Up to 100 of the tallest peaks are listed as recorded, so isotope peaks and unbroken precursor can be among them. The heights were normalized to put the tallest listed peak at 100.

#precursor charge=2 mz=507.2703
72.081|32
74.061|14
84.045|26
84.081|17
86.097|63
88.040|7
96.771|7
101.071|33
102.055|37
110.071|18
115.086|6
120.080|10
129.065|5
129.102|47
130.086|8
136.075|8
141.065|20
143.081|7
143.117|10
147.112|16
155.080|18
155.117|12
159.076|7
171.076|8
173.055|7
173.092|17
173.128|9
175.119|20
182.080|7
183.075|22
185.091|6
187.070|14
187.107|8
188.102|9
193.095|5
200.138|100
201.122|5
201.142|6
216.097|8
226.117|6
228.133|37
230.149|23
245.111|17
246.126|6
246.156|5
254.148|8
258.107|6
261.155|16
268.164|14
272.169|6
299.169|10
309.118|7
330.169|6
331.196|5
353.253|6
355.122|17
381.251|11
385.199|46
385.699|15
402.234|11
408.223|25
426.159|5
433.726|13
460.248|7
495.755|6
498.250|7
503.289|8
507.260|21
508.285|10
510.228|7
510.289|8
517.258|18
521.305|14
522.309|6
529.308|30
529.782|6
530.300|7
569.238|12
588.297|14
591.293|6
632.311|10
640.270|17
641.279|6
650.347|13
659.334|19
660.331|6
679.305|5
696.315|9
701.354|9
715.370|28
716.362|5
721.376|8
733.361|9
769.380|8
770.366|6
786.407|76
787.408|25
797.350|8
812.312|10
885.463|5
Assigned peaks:
72.08,Imm-V
84.05,Imm-E-H2O
86.10,Imm-L/I
101.07,a(1)
102.06,Imm-E
129.07,b(1)
175.12,y(1)
200.14,a(2)
201.14,a(2) isotope
228.13,b(2)
258.11,int. AGE
268.16,int. PIG
299.17,b(3)
529.31,y(5)
715.37,y(7)
769.38,y(8)-NH3
786.41,y(8)
787.41,y(8) isotope
Best match: [Carbamidomethyl]-AVAGEPIGSR
P(correct): 75%
Precursor neutral mass: 1012.526 Da

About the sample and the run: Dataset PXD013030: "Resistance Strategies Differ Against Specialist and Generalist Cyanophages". The sample: organism: Synechococcus; treatment: cyanophage infection. The proteins were cleaved with trypsin. Recorded with HCD fragmentation (instrument: Q Exactive).